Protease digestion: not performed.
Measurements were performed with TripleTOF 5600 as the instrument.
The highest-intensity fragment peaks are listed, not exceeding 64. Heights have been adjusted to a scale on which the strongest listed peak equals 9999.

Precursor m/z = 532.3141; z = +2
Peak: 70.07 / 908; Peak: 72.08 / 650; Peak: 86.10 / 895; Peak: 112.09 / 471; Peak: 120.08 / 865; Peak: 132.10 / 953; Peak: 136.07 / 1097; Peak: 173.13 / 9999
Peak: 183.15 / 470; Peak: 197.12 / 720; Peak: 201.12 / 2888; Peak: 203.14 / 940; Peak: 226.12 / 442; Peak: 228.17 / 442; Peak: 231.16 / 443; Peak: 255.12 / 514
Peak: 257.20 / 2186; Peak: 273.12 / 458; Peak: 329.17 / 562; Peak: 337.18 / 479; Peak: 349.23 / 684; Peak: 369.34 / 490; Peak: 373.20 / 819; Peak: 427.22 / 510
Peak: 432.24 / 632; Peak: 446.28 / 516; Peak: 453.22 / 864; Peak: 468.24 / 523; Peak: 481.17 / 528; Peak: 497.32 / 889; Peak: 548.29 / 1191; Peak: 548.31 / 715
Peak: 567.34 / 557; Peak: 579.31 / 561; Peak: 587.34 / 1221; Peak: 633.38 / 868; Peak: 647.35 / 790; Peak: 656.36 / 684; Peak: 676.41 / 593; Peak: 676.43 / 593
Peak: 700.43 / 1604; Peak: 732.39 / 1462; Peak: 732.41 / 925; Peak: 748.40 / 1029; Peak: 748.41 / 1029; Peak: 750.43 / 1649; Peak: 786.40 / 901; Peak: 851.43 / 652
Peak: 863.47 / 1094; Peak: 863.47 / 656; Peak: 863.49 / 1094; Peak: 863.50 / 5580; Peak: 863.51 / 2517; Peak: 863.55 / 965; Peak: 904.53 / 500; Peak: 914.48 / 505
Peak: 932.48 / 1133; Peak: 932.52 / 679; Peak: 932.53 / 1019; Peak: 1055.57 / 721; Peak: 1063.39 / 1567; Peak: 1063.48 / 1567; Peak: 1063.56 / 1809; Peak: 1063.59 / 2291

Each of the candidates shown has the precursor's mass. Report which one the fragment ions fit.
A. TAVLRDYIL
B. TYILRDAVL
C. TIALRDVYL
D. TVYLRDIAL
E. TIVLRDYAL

Option: D; peptide: TVYLRDIAL. b and y ions with a match: 3 for A, 2 for B, 2 for C, 9 for D and 3 for E.

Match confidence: 0.99
Ions assigned: y1 132.10, y2 203.14, y5 587.34, y6 700.43, y7 863.50, b2 201.12, b5 633.38, b6 748.40, b8 932.52, a2 173.13, imm(V) 72.08, imm(L/I) 86.10, imm(Y) 136.07